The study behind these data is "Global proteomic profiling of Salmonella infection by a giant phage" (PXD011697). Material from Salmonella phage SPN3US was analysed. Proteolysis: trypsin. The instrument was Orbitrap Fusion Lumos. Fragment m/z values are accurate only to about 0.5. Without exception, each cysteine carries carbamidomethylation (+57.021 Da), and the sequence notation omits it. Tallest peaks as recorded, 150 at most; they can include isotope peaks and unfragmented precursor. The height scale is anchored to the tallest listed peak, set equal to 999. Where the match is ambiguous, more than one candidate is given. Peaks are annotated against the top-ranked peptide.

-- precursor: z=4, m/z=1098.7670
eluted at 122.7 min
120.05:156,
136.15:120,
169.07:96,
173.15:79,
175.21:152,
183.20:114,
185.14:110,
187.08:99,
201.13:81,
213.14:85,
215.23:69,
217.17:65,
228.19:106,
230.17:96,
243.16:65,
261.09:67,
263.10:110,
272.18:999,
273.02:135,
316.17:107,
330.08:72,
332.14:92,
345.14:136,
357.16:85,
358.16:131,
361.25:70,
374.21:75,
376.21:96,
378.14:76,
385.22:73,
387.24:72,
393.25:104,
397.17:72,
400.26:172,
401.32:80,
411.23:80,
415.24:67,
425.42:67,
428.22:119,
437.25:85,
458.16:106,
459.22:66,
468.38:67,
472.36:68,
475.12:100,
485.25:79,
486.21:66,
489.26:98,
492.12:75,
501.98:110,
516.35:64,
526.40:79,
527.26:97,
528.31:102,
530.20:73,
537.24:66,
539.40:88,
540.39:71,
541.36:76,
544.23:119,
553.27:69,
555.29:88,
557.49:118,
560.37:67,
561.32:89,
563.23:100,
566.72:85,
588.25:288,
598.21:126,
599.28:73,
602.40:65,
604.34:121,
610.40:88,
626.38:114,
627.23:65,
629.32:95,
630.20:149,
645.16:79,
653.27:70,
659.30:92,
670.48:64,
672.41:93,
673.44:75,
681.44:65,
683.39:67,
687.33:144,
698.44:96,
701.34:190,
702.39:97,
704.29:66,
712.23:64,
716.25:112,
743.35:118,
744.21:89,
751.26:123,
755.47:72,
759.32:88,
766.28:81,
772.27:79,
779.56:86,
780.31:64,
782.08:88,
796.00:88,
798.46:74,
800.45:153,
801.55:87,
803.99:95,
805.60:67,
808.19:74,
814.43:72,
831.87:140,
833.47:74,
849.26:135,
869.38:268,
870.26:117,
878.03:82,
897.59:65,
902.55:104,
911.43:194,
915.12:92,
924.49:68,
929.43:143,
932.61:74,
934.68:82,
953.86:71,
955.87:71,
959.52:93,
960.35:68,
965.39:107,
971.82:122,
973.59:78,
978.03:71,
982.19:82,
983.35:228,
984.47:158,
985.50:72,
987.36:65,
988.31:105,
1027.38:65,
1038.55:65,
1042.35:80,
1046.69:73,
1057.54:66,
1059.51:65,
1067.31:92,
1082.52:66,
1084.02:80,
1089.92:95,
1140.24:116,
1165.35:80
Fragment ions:
175.21 y1 +R
272.18 y2 +P
387.24 y3 +D
630.20 y5 +QD
701.34 y6 +A
772.27 y7 +A
869.38 y8 +P
983.35 y9 +N
1082.52 y10 +V
475.12 b4
588.25 b5 +I
687.33 b6 +V
800.45 b7 +L
929.43 b8 +E
965.39 y9-H2O
911.43 b8-H2O
169.07 a2
332.14 a3
659.30 a6
120.05 imm(F)
136.15 imm(Y)
702.39 y6 iso1
801.55 b7 iso1
870.26 y8 iso1
984.47 y9 iso1
Top hit: VPYDIVLEM(+15.99)DEINDDFADTDTVLVIGANDTVNPAAQDDPR
Match probability: 90%
Cleavages seen: 14 of 39; Measured neutral mass: 4391.039 Da